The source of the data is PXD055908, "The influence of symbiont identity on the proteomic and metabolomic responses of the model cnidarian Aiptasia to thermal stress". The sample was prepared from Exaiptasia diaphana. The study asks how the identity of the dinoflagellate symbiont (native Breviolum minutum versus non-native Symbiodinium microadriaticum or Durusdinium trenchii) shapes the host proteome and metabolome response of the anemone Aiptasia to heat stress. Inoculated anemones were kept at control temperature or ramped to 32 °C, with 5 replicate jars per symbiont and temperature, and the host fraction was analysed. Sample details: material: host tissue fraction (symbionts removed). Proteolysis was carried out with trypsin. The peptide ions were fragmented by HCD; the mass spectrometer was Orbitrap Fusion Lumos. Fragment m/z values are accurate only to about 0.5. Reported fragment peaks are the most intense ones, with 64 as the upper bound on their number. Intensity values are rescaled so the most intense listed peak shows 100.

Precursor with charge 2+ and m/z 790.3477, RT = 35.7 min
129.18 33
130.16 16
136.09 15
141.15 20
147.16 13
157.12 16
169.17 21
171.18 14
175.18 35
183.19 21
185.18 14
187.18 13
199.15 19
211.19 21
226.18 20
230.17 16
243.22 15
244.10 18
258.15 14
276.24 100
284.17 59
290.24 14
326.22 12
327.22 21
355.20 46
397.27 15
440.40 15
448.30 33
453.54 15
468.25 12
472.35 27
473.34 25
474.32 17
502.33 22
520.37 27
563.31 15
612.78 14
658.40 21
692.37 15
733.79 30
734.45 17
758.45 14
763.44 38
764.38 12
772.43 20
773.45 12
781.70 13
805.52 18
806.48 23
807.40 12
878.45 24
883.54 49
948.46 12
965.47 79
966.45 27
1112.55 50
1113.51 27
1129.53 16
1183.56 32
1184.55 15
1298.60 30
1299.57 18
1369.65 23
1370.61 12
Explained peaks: 276.24 [y2] | 965.47 [y9] | 1112.55 [y10] | 763.44 [y7] | 175.18 [y1] | 448.30 [y4] | 1183.56 [y11] | 733.79 [y14^2] | 1298.60 [y12] | 1113.51 [y10+i] | 966.45 [y9+i] | 878.45 [y8] | 1369.65 [y13] | 183.19 [a2] | 211.19 [b2] | 1299.57 [y12+i] | 157.12 [y1-18] | 563.31 [y5] | 692.37 [y6] | 1184.55 [y11+i] | 397.27 [b4] | 781.70 [prec-18^2] | 1370.61 [y13+i] | 948.46 [y9-17] | 468.25 [b5] | 764.38 [y7+i]
Best hit: IPADAFSDAEDGDTR, 99%
Modified residues: none; Calculated mass: 1578.6798 Da; Precursor error: +0.7 ppm; Explained intensity: 48%; Backbone bonds with an ion: 13 of 14; Source protein: Dystroglycan 1 (A0A913WY11); Precursor neutral mass: 1578.681 Da